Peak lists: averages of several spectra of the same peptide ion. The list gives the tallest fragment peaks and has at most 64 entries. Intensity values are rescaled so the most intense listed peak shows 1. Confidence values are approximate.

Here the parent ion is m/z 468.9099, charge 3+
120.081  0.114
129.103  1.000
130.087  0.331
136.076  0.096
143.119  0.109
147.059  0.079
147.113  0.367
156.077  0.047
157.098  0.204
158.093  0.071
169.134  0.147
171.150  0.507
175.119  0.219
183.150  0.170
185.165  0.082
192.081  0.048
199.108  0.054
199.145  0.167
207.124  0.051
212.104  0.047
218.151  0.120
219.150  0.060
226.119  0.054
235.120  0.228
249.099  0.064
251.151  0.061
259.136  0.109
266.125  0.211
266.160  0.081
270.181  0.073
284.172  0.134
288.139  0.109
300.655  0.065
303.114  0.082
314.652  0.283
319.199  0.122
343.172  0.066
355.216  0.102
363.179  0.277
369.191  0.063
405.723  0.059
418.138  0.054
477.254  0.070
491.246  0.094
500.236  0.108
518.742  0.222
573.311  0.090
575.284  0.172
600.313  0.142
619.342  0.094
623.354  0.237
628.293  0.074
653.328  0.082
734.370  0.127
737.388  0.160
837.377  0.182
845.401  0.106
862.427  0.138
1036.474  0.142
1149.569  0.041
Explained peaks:
y1	147.113
y2	218.151
y3	319.199
y5	491.246
y6	619.342
y7	734.370
y8	862.427
y9	1036.474
y9++	518.742
y10	1149.569
y10++	575.284
y12++	653.328
b2	157.098
y1-NH3	130.087
y8-NH3	845.401
a2	129.103
internal-GVI	270.181
internal-M(carb)QD	418.138
Hits:
1. VGVIM(carb)QDKGDTAK (99%)
Source protein: Cell division coordinator CpoB (cpoB, P45955)
Position in protein: 223-235

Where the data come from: Species sampled: Escherichia coli. Fragmentation: HCD.